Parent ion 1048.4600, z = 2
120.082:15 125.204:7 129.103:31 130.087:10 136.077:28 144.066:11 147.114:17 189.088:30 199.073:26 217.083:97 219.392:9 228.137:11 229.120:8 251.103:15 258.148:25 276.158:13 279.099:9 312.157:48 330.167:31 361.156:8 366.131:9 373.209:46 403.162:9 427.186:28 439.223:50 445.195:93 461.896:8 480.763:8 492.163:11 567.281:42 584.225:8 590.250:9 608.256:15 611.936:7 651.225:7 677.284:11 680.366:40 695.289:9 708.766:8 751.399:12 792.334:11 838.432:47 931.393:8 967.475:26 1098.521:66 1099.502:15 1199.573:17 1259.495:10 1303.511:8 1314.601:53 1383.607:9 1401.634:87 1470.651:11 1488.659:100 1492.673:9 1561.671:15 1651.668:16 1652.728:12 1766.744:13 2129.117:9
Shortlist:
1) DTLDYSSN[Deamidated]TMESALQYEK: 0.99
Modifications: deamidation on N8 | Molecular formula: C88H134N20O37S | Calculated mass: 2094.8939 Da | Error: +5.5 ppm | Species: Homo sapiens | Precursor neutral mass: 2094.905 Da | Stretches of unproven order: D1-T2
Annotated peaks:
1488.659 → y_13
217.083 → b_2
445.195 → b_4
1401.634 → y_12
1098.521 → y_9
1314.601 → y_11
439.223 → y_3
312.157 → b_3-H2O
838.432 → y_7
567.281 → y_4
680.366 → y_5
330.167 → b_3
129.103 → y_1-H2O
189.088 → a_2
427.186 → b_4-H2O
136.077 → imm. Y
199.073 → b_2-H2O
967.475 → y_8
258.148 → y_2-H2O
147.114 → y_1
1199.573 → y_10
251.103 → int. YS
608.256 → b_5
1766.744 → y_15
276.158 → y_2
751.399 → y_6
677.284 → b_6-H2O
1470.651 → y_13-H2O
130.087 → y_1-NH3
695.289 → b_6
590.250 → b_5-H2O
279.099 → int. DY
1383.607 → y_12-H2O
366.131 → int. DYS
229.120 → int. LD

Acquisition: Sample origin: Homo sapiens. The digesting enzyme was trypsin. The data were collected using HCD fragmentation.